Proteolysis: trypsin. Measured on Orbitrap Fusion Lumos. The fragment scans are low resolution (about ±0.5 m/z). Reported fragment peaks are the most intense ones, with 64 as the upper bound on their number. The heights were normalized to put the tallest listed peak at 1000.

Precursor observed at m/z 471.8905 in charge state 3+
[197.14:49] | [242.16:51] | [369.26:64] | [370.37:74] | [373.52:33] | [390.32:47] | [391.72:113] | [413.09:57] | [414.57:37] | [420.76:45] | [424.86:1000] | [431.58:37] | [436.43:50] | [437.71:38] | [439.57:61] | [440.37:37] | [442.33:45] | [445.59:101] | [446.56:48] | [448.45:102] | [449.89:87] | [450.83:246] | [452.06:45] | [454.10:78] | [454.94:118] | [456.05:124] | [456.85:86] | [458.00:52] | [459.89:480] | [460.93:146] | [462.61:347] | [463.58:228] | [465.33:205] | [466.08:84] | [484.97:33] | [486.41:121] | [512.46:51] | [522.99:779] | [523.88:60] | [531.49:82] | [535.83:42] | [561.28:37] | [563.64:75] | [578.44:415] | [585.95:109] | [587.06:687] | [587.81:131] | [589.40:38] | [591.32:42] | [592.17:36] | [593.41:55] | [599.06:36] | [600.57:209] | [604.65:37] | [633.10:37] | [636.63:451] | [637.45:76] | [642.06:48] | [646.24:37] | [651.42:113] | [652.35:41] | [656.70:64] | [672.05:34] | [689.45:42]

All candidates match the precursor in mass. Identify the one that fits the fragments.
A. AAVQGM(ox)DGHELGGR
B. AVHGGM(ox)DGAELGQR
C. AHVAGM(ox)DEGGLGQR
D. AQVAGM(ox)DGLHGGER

Answer: A

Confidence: good, 95%
What each peak is: {"424.86": "y12^3", "522.99": "y10^2", "587.06": "y11^2", "636.63": "y12^2", "651.42": "y6-NH3", "391.72": "y11^3", "448.45": "y13^3", "531.49": "y5", "242.16": "b3", "652.35": "y6-NH3 13C"}